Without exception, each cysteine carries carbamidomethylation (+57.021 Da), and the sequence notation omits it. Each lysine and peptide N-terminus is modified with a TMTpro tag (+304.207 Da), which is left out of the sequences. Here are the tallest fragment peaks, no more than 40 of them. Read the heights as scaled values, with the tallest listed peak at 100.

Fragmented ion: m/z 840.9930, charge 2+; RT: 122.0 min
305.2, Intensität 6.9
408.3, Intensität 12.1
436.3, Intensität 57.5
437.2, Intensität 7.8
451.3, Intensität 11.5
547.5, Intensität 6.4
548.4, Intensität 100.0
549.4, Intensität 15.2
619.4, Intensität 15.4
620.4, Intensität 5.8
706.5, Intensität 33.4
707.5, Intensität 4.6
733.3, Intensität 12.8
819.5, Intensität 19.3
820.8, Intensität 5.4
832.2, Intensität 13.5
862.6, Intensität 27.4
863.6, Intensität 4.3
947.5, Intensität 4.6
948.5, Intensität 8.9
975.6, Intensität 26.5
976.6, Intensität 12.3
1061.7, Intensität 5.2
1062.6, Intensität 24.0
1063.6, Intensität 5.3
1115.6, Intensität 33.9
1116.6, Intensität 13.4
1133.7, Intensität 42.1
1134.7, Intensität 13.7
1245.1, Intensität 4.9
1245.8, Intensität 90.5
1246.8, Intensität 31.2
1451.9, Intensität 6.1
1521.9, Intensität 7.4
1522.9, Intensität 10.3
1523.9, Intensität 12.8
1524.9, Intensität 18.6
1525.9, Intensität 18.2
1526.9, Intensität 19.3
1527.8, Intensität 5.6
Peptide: MPSLEISAPK (0.99)
Elemental formula: C63[13C]14H131N13[15N]4O21S
Theoretical neutral mass: 1679.9777 Da
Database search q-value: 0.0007
Protein's organism: Homo sapiens
Stretches of unproven order: P2-S3
What each peak is:
451.3 → y_1
548.4 → y_2
619.4 → y_3
706.5 → y_4
819.5 → y_5
948.5 → y_6
1061.7 → y_7
1245.8 → y_9
436.3 → b_1
620.4 → b_3
733.3 → b_4
862.6 → b_5
975.6 → b_6
1062.6 → b_7
1133.7 → b_8
1115.6 → b_8-H2O
408.3 → a_1
947.5 → a_6
832.2 → precursor-H2O(2+)
437.2 → b_1 M+1
549.4 → y_2 M+1
707.5 → y_4 M+1
863.6 → b_5 M+1
976.6 → b_6 M+1
1063.6 → b_7 M+1
1116.6 → b_8-H2O M+1
1134.7 → b_8 M+1
1246.8 → y_9 M+1

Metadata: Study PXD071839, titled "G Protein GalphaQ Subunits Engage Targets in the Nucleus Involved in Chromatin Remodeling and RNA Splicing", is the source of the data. The material is from Homo sapiens. The sample: strain: HEK293A; material: cells; extract: streptavidin pulldown of biotinylated proteins; multiplexed conditions: Galphaq(Q209L)-TurboID, Galphaq(wild type)-TurboID, TurboID-CaaX control. Peptides were generated by digestion with trypsin. Setup: Orbitrap Fusion, CID. Low-resolution MS/MS; allow 0.5 m/z on fragment masses.